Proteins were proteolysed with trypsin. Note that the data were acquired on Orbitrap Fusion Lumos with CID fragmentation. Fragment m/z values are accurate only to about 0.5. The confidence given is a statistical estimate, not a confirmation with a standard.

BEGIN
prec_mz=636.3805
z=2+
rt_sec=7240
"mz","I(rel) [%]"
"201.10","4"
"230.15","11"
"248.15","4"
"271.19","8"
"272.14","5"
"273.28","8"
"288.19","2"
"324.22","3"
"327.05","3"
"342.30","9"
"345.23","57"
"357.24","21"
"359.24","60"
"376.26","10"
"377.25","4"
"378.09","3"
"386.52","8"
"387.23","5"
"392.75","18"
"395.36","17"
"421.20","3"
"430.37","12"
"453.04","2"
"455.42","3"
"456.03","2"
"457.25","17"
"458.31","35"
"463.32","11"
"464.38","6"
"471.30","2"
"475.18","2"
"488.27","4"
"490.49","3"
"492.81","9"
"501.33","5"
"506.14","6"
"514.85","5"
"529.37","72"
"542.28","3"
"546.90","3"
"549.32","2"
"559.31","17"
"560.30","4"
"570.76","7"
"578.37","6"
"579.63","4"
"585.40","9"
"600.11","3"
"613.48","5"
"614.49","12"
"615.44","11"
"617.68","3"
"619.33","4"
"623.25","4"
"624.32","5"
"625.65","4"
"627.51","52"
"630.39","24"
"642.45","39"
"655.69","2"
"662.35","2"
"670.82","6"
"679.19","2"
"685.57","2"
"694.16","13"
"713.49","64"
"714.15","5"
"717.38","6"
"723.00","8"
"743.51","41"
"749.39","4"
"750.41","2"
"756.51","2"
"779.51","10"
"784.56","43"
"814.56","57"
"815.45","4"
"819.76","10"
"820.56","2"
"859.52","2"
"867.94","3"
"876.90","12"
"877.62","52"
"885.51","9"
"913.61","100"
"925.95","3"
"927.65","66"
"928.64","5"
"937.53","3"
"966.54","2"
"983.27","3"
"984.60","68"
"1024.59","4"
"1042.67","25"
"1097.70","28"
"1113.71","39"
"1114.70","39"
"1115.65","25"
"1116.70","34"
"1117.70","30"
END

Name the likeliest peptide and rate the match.
[+229.1629]-DLALAAEALR
How sure: very high, 99%

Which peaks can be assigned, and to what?
b7+: 913.61
b3+: 529.37
b8+: 984.60
y9+: 927.65
b5+: 713.49
y3+: 359.24
y8+: 814.56
b1+: 345.23
parent-H2O++: 627.51
b6+: 784.56
y7+: 743.51
b4+: 642.45
b2+: 458.31
b9+: 1097.70
y6+: 630.39
y5+: 559.31
a4+: 614.49
a2+: 430.37
y3-NH3+: 342.30
y9+ iso1: 928.64
a3+: 501.33
y4+: 488.27
y8+ iso1: 815.45
y5+ iso1: 560.30
y4-NH3+: 471.30
y2+: 288.19
a6+: 756.51
b8-H2O+: 966.54

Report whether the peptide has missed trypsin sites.
Zero missed sites.

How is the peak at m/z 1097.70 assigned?
The ion b9+ accounts for m/z 1097.70: the first 9 residues (DLALAAEAL), charge 1+.

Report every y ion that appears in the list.
y2, y3, y4, y5, y6, y7, y8 and y9.

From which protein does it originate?
5-taurinomethyluridine-[tRNA] synthase subunit GTPB3, mitochondrial (GTPBP3, Q969Y2), residues 453 to 462.